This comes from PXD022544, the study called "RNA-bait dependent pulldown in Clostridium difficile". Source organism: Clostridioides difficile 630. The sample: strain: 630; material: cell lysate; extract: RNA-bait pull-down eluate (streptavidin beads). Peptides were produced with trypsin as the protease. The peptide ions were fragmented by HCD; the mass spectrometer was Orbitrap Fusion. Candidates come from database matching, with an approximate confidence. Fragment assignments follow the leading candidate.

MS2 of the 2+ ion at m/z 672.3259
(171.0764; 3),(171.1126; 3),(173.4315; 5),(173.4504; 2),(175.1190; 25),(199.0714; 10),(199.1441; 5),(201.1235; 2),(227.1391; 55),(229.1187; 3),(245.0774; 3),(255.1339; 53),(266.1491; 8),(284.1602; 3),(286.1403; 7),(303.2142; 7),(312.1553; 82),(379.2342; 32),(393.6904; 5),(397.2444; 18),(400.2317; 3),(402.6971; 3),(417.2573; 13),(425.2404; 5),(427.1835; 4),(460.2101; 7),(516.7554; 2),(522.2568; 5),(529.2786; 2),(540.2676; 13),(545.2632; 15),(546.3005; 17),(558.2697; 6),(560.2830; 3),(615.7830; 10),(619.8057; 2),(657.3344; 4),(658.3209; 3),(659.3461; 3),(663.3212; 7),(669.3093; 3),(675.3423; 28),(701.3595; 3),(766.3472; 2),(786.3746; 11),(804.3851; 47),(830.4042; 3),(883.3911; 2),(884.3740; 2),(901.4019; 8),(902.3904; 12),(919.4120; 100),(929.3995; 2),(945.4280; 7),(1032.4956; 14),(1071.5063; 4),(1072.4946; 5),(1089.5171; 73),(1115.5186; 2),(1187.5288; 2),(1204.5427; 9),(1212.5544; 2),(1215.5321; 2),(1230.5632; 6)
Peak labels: 171.1126: GL internal; 175.1190: y1; 201.1235: LD-CO internal; 227.1391: a2; 229.1187: LD internal; 245.0774: DE internal; 255.1339: b2; 284.1602: a3; 286.1403: DGL internal; 303.2142: y2; 312.1553: b3; 393.6904: y6-H2O^2; 397.2444: a4; 400.2317: y3-NH3; 402.6971: y6^2; 417.2573: y3; 425.2404: b4; 460.2101: y7^2; 516.7554: y8^2; 522.2568: b5-H2O; 529.2786: y4-NH3; 540.2676: b5; 545.2632: y9^2; 546.3005: y4; 657.3344: y5-H2O; 658.3209: y5-NH3; 663.3212: parent-H2O^2; 669.3093: b6; 675.3423: y5; 786.3746: y6-H2O; 804.3851: y6; 901.4019: y7-H2O; 902.3904: y7-NH3; 919.4120: y7; 1032.4956: y8; 1071.5063: y9-H2O; 1072.4946: y9-NH3; 1089.5171: y9; 1187.5288: y10-NH3; 1204.5427: y10
Assignment: (+26.02)-LDGLDEEENKR (0.65)
Observed mass: 1342.637 Da